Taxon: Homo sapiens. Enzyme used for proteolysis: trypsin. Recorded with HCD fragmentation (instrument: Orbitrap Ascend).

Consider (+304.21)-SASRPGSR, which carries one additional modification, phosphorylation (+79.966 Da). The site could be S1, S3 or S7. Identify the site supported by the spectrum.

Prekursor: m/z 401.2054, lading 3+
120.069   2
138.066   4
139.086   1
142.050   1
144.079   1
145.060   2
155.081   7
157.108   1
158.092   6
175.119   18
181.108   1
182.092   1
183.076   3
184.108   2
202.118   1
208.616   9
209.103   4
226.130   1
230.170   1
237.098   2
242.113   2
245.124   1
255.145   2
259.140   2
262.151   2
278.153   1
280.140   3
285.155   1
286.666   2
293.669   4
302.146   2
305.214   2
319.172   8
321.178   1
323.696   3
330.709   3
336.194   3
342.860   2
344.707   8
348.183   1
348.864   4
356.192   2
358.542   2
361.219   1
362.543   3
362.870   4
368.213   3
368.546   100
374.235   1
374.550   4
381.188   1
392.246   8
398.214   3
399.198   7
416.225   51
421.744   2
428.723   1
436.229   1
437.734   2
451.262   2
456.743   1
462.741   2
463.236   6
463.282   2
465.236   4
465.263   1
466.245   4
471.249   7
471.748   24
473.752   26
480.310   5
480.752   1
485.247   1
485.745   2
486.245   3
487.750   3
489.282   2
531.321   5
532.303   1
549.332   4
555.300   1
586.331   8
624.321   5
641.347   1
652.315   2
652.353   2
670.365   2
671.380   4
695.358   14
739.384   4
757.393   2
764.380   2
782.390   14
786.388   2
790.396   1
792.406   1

For b1 at 392.246 and b2 at 463.282, S3 gives a match and placement on S1 gives none. The site that agrees with y4(2+) at 208.616, y3 at 319.172 and y4 at 416.225 is S3 and not S7. Site = S3; peptide = (+304.21)-SAS(+79.97)RPGSR.

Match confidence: 0.99
Fragment ions: 145.060 internal GS, 155.081 internal PG, 157.108 y1-H2O, 158.092 y1-NH3, 175.119 y1, 208.616 y4(2+), 242.113 internal PGS, 245.124 y2-NH3, 262.151 y2, 278.153 y5-NH3(2+), 286.666 y5(2+), 302.146 y3-NH3, 305.214 whole tag, 319.172 y3, 321.178 y6-H3PO4(2+), 344.707 b4-H3PO4(2+), 368.546 precursor-H3PO4(3+), 392.246 b1, 398.214 y4-H2O, 399.198 y4-NH3, 416.225 y4, 421.744 b6-H3PO4(2+), 463.282 b2, 465.263 b7-H3PO4(2+), 532.303 b3-H3PO4, 555.300 y5-NH3, 641.347 y6-H3PO4, 786.388 b4